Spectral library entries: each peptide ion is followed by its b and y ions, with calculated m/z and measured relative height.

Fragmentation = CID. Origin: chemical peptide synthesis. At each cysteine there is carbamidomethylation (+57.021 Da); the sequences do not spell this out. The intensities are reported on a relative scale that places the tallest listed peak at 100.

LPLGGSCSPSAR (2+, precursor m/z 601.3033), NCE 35
544.761 | 100 = y11++
878.378 | 47 = y9
991.463 | 26 = y10
821.357 | 16 = y8
677.304 | 11 = y6
430.241 | 10 = y4
496.235 | 9 = y10++
211.144 | 8 = b2
517.273 | 8 = y5
764.336 | 8 = y7
324.228 | 4 = b3
381.250 | 4 = b4
525.303 | 3 = b6
772.366 | 3 = b8
175.119 | 2 = y1
438.271 | 2 = b5
685.334 | 2 = b7
1027.488 | 2 = b11
1088.515 | 2 = y11
333.188 | 1 = y3
382.671 | 1 = y7++
956.451 | 1 = b10

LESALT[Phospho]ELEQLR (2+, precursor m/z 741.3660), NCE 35
545.304 | 100 = y4
968.445 | 81 = y7
658.388 | 63 = y5
1239.598 | 62 = y10
416.262 | 59 = y3
620.303 | 54 = y10++
243.134 | 53 = b2
288.203 | 36 = y2
1307.613 | 29 = b11
787.431 | 25 = y6
1194.529 | 18 = b10
684.824 | 17 = y11++
937.428 | 17 = b8
1081.529 | 17 = y8
514.287 | 16 = b5
695.301 | 15 = b6
1066.470 | 13 = b9
824.344 | 12 = b7
1152.566 | 12 = y9
330.166 | 9 = b3
576.787 | 8 = y9++
401.203 | 7 = b4
541.268 | 5 = y8++
484.726 | 2 = y7++

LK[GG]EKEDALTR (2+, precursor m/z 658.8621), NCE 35
961.495 | 100 = y8
460.288 | 79 = y4
602.320 | 76 = y9++
832.452 | 50 = y7
857.436 | 43 = b6
704.357 | 33 = y6
485.272 | 30 = b3
575.315 | 26 = y5
356.229 | 16 = b2
389.251 | 8 = y3
742.409 | 8 = b5
371.708 | 7 = b5++
276.167 | 6 = y2
613.367 | 6 = b4
1041.557 | 6 = b8
1142.605 | 6 = b9
928.473 | 5 = b7
571.806 | 2 = b9++
464.740 | 1 = b7++
521.282 | 1 = b8++